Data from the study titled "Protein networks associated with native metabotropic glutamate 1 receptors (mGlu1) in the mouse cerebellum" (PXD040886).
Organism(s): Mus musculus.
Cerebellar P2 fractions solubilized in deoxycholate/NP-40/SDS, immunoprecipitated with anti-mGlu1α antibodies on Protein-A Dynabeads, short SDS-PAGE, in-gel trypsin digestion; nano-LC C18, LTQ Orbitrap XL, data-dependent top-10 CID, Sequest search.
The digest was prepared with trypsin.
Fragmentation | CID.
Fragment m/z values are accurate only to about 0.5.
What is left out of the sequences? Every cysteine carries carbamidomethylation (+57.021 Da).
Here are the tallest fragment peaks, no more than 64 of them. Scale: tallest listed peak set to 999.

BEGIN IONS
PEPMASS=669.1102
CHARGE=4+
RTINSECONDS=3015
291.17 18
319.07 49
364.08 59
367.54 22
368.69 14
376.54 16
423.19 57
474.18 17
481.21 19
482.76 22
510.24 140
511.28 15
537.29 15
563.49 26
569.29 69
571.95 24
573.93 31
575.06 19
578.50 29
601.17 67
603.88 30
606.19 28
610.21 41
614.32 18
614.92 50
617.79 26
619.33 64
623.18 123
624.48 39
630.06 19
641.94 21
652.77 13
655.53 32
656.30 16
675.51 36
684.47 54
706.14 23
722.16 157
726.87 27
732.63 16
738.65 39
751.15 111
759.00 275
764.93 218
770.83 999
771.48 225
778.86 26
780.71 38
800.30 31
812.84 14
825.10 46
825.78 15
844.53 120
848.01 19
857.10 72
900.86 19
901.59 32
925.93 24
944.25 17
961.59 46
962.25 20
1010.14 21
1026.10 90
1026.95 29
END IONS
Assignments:
y20^3+	770.83
y20-18^3+	764.93
y4	510.24
y5	623.18
y6	751.15
b18^2+	1026.10
b3	364.08
y3	423.19
y11^2+	675.51
b13^2+	726.87
y17^2+	1010.14
y4 iso1	511.28
Peptide candidates: {"SLYPPPPPPQHLQM(+15.99)LPLQLSTFR": "99%"}
Mods: oxidation on M14
Chemical formula: C125H193N31O32S
Calculated monoisotopic mass: 2672.4149 Da
Share of listed intensity explained: 46%
Backbone bonds with an ion: 8 of 22
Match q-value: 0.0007
Organism: Mus musculus
Measured neutral mass: 2672.412 Da